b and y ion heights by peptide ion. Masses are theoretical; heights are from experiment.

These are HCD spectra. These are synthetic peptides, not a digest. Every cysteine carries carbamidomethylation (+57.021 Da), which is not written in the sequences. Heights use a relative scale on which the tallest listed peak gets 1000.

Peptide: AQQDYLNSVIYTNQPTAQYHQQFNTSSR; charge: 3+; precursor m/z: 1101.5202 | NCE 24
BEGIN PEAKS
175.119(20) y_1
200.103(357) b_2
262.151(20) y_2
328.162(133) b_3
349.183(31) y_3
443.188(163) b_4
450.231(31) y_4
552.763(20) y_9++
564.274(41) y_5
606.252(194) b_5
634.294(71) y_10++
698.324(31) y_11++
711.342(41) y_6
719.336(194) b_6
733.842(51) y_12++
784.366(10) y_13++
832.892(469) y_14++
833.379(439) b_7
839.401(51) y_7
896.922(82) y_15++
920.411(92) b_8
953.943(184) y_16++
967.459(51) y_8
1004.467(510) y_17++
1019.479(102) b_9
1085.999(1000) y_18++
1104.518(51) y_9
1132.563(102) b_10
1142.541(1000) y_19++
1192.075(306) y_20++
1235.591(469) y_21++
1267.581(51) y_10
1292.612(755) y_22++
1295.627(41) b_11
1296.609(31) b_22++
1349.154(439) y_23++
1395.640(41) y_11
1396.674(31) b_12
1430.686(173) y_24++
1466.677(10) y_12
1488.200(235) y_25++
1552.229(224) y_26++
1638.776(31) b_14
1664.778(92) y_14
END PEAKS

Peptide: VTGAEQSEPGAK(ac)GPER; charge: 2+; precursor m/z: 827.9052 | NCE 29
BEGIN PEAKS
175.119(20) y_1
201.123(20) b_2
258.145(20) b_3
329.182(30) b_4
427.230(20) y_8++
458.225(220) b_5
586.283(20) b_6
628.341(70) y_5
673.315(20) b_7
699.378(30) y_6
756.400(50) y_7
802.358(30) b_8
853.453(1000) y_8
982.495(160) y_9
1069.527(320) y_10
1197.586(190) y_11
1326.628(90) y_12
1454.687(30) y_14
END PEAKS

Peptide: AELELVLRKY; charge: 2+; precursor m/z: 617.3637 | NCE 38
BEGIN PEAKS
182.081(50) y_1
201.087(910) b_2
310.176(100) y_2
314.171(250) b_3
339.719(20) y_5++
396.261(40) y_6++
443.214(140) b_4
460.782(40) y_7++
466.277(160) y_3
517.324(60) y_8++
556.298(40) b_5
579.361(470) y_4
678.430(690) y_5
791.514(1000) y_6
920.556(900) y_7
924.551(20) b_8
1033.641(490) y_8
1052.646(20) b_9
1162.683(30) y_9
END PEAKS

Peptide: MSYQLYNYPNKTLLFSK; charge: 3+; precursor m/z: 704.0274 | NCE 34
BEGIN PEAKS
147.113(706) y_1
219.080(382) b_2
234.145(618) y_2
381.213(500) y_3
494.297(235) y_4
510.202(118) b_4
605.845(235) y_10++
607.381(147) y_5
662.867(118) y_11++
708.429(235) y_6
744.398(323) y_12++
800.940(206) y_13++
864.970(206) y_14++
946.501(118) y_15++
1047.620(1000) y_9
1210.683(265) y_10
1324.726(206) y_11
END PEAKS

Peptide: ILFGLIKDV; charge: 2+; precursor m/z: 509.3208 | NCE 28
BEGIN PEAKS
118.086(20) y_1
227.175(540) b_2
233.113(60) y_2
361.208(290) y_3
374.244(30) b_3
396.237(130) y_7++
431.265(170) b_4
452.779(20) y_8++
474.292(140) y_4
544.349(50) b_5
587.376(70) y_5
644.398(340) y_6
657.433(10) b_6
791.466(1000) y_7
900.555(30) b_8
904.550(160) y_8
END PEAKS

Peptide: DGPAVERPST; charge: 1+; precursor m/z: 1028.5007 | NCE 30
BEGIN PEAKS
270.108(20) b_3
304.150(40) y_3
341.146(40) b_4
440.214(30) b_5
460.251(70) y_4
569.257(20) b_6
725.358(120) b_7
909.442(30) b_9
913.474(1000) y_9
END PEAKS

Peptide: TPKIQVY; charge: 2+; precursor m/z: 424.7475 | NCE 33
BEGIN PEAKS
182.081(1000) y_1
199.108(70) b_2
281.150(90) y_2
284.676(60) b_5++
327.203(150) b_3
374.224(80) y_6++
409.208(20) y_3
440.287(160) b_4
568.345(620) b_5
650.387(100) y_5
667.414(270) b_6
747.440(50) y_6
END PEAKS

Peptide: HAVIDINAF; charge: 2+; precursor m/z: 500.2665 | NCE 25
BEGIN PEAKS
166.086(530) y_1
209.103(70) b_2
237.123(290) y_2
268.645(20) b_5++
308.172(100) b_3
325.187(230) b_6++
351.166(40) y_3
382.208(290) b_7++
417.727(210) b_8++
421.256(150) b_4
536.283(1000) b_5
649.367(680) b_6
763.410(830) b_7
834.447(420) b_8
END PEAKS